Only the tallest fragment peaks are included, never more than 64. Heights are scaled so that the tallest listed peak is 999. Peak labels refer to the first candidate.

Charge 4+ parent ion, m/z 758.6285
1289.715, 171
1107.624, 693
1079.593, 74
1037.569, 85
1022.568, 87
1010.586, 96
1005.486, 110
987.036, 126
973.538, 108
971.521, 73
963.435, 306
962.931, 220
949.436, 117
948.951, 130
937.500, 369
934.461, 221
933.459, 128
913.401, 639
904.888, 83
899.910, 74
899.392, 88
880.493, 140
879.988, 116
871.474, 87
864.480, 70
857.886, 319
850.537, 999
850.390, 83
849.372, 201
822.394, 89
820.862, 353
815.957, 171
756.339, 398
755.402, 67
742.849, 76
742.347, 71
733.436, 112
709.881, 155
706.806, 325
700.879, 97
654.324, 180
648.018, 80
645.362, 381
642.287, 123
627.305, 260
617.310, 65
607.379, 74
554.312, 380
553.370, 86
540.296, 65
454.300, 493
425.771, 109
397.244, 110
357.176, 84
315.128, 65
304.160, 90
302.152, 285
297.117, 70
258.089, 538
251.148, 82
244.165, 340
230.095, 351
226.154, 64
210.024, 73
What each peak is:
  226.154 y2-H2O
  230.095 int(PC[+57.0215]-CO)
  244.165 y2
  258.089 int(PC[+57.0215])
  297.117 int(EGQ-H2O)
  315.128 int(EGQ)
  397.244 int(PSLV)
  425.771 y8++
  454.300 y4
  553.370 y5
  554.312 y10++
  607.379 int(PSLVPL)
  642.287 b9++
  654.324 int(PC[+57.0215]PSLV)
  706.806 b10++
  756.339 b11++
  820.862 b12++
  849.372 b13++
  850.537 y8
  904.888 b14-NH3++
  913.401 b14++
  962.931 b15++
  963.435 b15++ iso1
  1107.624 y10
Top hit: KYC[+57.0215]LREC[+57.0215]IC[+57.0215]EVEGQVPC[+57.0215]PSLVPLPK
Chance of being right: 99%
Elemental formula: C131H215N35O39S4
Calculated monoisotopic mass: 3030.4799 Da
Explained intensity: 58%
Backbone bonds with an ion: 11 of 24
From protein: Small ribosomal subunit protein mS25 (MRPS25, P82663)
Location: 133-157
Probably co-isolated: MGLVDQLVEPLGPGLKPPEER/3 at m/z 758.75, with b3 302.152, y2 304.160, y5 627.305, y6 755.402, y12 1289.715

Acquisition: Species listed for the study: Homo sapiens and Mus musculus. The digest was prepared with trypsin. The mass spectrometer used for acquisition was Q Exactive.